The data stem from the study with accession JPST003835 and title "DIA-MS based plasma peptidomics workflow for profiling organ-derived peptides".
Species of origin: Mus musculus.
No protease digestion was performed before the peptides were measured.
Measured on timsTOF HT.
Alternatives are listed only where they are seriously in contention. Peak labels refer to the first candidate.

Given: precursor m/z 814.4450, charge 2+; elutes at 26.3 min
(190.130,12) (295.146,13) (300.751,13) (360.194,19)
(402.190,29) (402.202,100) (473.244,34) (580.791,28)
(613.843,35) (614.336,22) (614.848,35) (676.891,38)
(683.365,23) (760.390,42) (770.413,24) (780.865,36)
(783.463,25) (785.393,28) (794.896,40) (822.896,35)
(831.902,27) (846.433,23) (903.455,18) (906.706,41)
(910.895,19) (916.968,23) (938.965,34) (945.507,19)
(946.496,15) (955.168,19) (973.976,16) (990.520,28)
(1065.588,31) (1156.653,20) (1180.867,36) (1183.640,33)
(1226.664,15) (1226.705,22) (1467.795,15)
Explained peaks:
- y5, 402.202
- y6 +A, 473.244
- y9 +YPL, 846.433
- b7, 683.365
- b9 +VY, 945.507
- b12 +PLA, 1226.664
- b12^2, 613.843
- b15 +PGS, 1467.795
- y16-NH3^2, 770.413
- internal-VYP, 360.194
Suggested sequence: AKTTPPSVYPLAPGSAA
Confidence: good, 90%
Calculated monoisotopic mass: 1626.8617 Da
Precursor error: +8.4 ppm
Bonds covered: 6 of 16
Residues whose order the peaks leave open: A1-S7, P10-L11, P13-S15